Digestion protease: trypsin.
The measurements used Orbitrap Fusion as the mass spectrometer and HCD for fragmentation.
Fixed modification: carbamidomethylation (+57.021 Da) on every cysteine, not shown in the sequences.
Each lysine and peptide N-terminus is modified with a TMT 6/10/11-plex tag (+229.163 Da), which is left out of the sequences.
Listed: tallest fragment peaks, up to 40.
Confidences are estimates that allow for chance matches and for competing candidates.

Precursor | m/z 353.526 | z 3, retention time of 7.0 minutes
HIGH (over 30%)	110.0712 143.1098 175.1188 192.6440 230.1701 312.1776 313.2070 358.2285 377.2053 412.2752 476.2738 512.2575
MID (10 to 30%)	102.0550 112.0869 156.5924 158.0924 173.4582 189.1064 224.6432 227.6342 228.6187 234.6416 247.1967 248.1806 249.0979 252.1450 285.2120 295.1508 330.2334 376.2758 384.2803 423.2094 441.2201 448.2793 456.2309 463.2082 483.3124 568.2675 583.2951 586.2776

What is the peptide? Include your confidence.
* M[Oxidation]VAAEHR, probability 99%

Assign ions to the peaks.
{"b1": 377.2053, "y1": 175.1188, "cleaved tag": 230.1701, "y2": 312.1776, "y4": 512.2575, "H immonium": 110.0712, "b2": 476.2738, "b2-CH4SO": 412.2752, "y3": 441.2201, "b3-CH4SO": 483.3124, "y5": 583.2951, "E immonium": 102.0550, "a2": 448.2793, "y2-NH3": 295.1508, "y1-NH3": 158.0924, "R-NH3 immonium": 112.0869, "y3-H2O": 423.2094, "y2(2+)": 156.5924}

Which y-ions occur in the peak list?
y1, y2, y3, y4 and y5.

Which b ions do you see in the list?
b1 and b2.